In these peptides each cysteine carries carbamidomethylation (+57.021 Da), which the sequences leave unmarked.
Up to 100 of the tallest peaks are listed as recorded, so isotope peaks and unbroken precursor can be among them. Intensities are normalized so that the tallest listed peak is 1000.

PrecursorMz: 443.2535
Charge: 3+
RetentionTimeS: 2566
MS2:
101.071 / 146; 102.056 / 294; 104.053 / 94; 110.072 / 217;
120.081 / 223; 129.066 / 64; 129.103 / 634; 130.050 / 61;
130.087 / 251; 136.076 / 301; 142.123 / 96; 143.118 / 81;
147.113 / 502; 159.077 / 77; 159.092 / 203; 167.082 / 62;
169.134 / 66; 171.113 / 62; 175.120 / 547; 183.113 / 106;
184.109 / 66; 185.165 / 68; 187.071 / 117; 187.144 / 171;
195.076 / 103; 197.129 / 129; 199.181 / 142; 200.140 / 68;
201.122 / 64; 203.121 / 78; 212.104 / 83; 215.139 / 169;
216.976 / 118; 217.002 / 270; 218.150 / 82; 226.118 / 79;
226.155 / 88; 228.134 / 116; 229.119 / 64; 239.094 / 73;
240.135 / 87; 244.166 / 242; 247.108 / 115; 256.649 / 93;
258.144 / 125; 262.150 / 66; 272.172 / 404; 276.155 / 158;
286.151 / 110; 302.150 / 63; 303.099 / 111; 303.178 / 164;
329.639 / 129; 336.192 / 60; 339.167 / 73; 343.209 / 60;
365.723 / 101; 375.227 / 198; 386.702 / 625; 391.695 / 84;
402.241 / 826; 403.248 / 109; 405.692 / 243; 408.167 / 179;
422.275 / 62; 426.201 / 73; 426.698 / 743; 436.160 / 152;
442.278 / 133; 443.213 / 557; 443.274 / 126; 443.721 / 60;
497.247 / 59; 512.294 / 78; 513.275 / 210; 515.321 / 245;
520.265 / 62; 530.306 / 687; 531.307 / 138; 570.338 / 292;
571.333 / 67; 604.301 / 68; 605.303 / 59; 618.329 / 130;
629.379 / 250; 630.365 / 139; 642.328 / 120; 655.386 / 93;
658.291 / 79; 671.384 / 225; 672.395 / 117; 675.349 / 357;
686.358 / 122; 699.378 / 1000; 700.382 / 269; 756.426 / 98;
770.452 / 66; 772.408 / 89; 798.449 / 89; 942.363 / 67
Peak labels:
immonium Q	101.071
immonium E	102.056
y1	175.120
int(VAG)	228.134
y2-NH3	286.151
y2	303.178
b3	343.209
y4-H2O	512.294
y4-NH3	513.275
y4	530.306
y4 isotope	531.307
b6	570.338
y5	629.379
a7	671.384
b7	699.378
b7 isotope	700.382
a8	770.452
b8	798.449
Proposed sequence: SRVVAGEVQVQR (99%)
Modified residues: none
Calculated monoisotopic mass: 1326.7368 Da
Precursor error: +1.4 ppm
Residues the ladder does not order: S1-V3, V4-G6, Q9-V10

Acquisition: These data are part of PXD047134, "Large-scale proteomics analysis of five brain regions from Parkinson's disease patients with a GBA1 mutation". organism=Homo sapiens. Experimental condition: material: brain tissue; clinical group: idiopathic Parkinson's disease. Protein digestion was performed with trypsin. Fragmentation: HCD; instrument: Q Exactive HF.